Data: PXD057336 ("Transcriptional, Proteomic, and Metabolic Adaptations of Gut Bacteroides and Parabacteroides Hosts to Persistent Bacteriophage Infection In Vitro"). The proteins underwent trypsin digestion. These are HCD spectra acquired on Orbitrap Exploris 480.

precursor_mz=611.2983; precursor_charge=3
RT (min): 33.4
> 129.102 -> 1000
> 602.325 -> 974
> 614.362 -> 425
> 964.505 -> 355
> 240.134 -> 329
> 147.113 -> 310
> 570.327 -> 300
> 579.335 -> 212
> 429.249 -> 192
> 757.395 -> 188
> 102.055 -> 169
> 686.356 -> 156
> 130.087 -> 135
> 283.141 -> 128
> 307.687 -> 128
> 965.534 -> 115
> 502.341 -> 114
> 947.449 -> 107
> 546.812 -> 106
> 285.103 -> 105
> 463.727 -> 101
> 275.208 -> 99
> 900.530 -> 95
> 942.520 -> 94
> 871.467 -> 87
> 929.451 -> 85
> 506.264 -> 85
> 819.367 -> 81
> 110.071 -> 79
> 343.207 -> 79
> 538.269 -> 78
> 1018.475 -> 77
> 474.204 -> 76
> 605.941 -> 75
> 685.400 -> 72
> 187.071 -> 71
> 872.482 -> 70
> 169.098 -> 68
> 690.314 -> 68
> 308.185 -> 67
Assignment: AEKVDM[+15.9949]EAAGEAPANKGK
Certainty: 90%
Other candidates: -
PTMs: oxidation on M6
Calculated monoisotopic mass: 1830.8782 Da
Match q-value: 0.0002
Protein: Small ribosomal subunit protein uS2 (rpsB, A0AB37MFR7)
Residues: 230-247
Neutral mass: 1830.873 Da
Assignments: 102.055 -> immonium E, 129.102 -> y1-H2O, 130.087 -> y1-NH3, 147.113 -> y1, 240.134 -> int. APA, 283.141 -> int. PAN, 307.687 -> y6++, 343.207 -> y7++, 429.249 -> y4-NH3, 614.362 -> y6, 685.400 -> y7, 690.314 -> b6, 819.367 -> b7, 871.467 -> y9